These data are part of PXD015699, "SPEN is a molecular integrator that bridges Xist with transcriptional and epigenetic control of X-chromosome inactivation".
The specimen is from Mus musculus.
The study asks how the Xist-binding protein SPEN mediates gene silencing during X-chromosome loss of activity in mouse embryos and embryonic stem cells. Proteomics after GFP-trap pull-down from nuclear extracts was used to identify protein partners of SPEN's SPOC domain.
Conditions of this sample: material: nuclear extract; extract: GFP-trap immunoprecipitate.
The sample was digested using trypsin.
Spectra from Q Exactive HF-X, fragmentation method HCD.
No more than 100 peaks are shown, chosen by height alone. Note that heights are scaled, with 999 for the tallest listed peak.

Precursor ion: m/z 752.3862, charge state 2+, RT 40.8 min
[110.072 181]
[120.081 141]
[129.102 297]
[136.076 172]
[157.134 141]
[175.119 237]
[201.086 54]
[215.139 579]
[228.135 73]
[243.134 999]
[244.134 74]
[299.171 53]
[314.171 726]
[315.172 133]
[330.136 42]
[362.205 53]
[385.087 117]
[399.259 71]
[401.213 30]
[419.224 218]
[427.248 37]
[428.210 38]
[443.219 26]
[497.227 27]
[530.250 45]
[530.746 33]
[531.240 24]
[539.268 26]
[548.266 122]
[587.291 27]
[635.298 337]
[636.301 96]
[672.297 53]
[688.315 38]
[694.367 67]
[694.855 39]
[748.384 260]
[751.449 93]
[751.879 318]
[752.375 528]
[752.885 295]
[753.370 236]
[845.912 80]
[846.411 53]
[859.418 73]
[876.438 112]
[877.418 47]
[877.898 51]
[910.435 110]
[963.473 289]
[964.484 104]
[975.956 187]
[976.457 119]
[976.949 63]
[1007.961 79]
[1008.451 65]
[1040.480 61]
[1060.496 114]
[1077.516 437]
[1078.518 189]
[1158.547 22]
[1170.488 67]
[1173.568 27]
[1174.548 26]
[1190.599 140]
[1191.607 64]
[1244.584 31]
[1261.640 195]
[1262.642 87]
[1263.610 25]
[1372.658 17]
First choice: LEALNSQLSEGSQK, 99%
Modifications: none
Calculated mass: 1502.7577 Da
Matched intensity: 59%
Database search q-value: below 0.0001
Protein: Meiotic nuclear division protein 1 homolog (Mnd1, Q8K396)
Location: 86-99
Taxon: Mus musculus
Precursor neutral mass: 1502.758 Da
Ions assigned: y1-H2O (129.102) | int. EA (201.086) | a2 (215.139) | int. LN (228.135) | b2 (243.134) | b2 M+1 (244.134) | int. ALN (299.171) | b3 (314.171) | b3 M+1 (315.172) | y3 (362.205) | y4-H2O (401.213) | y4 (419.224) | y5-NH3 (531.240) | y5 (548.266) | y11-NH3++ (587.291) | y6 (635.298) | y6 M+1 (636.301) | y7 (748.384) | y8-NH3 (859.418) | y8 (876.438) | y9 (963.473) | y9 M+1 (964.484) | y10-NH3 (1060.496) | y10 (1077.516) | y10 M+1 (1078.518) | y11-NH3 (1173.568) | y11 (1190.599) | y11 M+1 (1191.607) | y12 (1261.640) | y12 M+1 (1262.642) | y13-H2O (1372.658)